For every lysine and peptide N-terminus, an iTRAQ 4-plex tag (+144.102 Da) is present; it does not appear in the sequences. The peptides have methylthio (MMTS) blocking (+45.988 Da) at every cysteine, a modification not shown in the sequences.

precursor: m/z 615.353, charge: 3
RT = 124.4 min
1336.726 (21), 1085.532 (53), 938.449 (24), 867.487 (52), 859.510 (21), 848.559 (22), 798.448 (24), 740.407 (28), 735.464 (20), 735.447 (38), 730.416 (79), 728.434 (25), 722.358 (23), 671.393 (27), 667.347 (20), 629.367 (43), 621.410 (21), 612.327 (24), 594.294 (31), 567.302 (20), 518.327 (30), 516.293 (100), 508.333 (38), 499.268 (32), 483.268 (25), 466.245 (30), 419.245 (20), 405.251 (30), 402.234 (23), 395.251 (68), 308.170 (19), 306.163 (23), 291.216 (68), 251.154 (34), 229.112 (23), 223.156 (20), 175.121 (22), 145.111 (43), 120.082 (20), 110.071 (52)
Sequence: IHIINLEHTLPMLR - 99%
Modified residues: only the fixed ones; Calculated monoisotopic mass: 1843.0624 Da; Explained intensity: 43%; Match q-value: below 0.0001; Protein's organism: Acidithiobacillus ferrooxidans; Measured neutral mass: 1843.037 Da; Order not shown by the fragments: I1-H2, T9-L10, M12-L13
Fragment matches: y1+ 175.121, y3+ 419.245, y4+ 516.293, y6+ 730.416, y7+ 867.487, y10++ 612.327, y11+ 1336.726, b2+ 395.251, b3+ 508.333, b4+ 621.410, b5+ 735.464, b6+ 848.559, y4-NH3+ 499.268, imm. H 110.071

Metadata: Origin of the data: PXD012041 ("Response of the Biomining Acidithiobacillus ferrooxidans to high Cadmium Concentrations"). The sample is from Acidithiobacillus ferrooxidans ATCC 53993. Sample conditions: strain: ATCC 53993; material: cells; itraq mix: control (114), adapted to 100 mM CdSO4 (115), 60 min shock in 75 mM CdSO4 (116). For digestion, trypsin was used. Measured on TripleTOF 5600.